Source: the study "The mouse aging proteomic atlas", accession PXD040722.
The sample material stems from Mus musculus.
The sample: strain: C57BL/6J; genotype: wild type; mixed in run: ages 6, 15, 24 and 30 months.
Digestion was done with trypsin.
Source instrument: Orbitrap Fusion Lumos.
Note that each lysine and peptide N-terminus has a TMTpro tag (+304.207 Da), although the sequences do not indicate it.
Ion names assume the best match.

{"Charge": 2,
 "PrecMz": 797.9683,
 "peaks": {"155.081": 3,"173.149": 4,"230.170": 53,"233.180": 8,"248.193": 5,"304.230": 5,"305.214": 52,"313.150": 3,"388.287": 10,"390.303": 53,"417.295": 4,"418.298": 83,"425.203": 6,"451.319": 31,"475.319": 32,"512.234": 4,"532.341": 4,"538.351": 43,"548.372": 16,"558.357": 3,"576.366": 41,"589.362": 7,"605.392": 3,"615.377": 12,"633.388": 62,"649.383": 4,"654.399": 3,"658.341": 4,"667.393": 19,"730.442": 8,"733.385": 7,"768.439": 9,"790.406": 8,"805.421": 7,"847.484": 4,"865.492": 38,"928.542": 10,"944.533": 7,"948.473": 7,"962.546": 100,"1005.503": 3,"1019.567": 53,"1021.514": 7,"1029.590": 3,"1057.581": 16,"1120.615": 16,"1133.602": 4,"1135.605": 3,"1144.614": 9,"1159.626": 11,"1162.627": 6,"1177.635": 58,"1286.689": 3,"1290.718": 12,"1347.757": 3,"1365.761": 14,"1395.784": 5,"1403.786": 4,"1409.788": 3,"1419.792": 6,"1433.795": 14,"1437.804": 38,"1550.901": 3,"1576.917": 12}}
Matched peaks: 451.319 (y(1)), 538.351 (y(2)), 667.393 (y(3)), 768.439 (y(4)), 865.492 (y(5)), 962.546 (y(6)), 1019.567 (y(7)), 1120.615 (y(8)), 1177.635 (y(9)), 418.298 (b(1)), 475.319 (b(2)), 576.366 (b(3)), 633.388 (b(4)), 730.442 (b(5)), 928.542 (b(7)), 1057.581 (b(8)), 1144.614 (b(9)), 649.383 (y(3)-H2O), 847.484 (y(5)-H2O), 944.533 (y(6)-H2O), 1159.626 (y(9)-H2O), 558.357 (b(3)-H2O), 615.377 (b(4)-H2O), 390.303 (a(1)), 548.372 (a(3)), 605.392 (a(4)), 1029.590 (a(8)), 155.081 (internal GP), 313.150 (internal GTGP), 425.203 (internal PPTE), 512.234 (internal PPTES), 305.214 (intact tag)
ID: IGTGPPTESK, very strong
Modifications: only the fixed ones
Error: -0.2 ppm
Share of listed intensity explained: 75%
Bond coverage: 9 of 9
Taxon: Mus musculus
Residues whose order the peaks leave open: none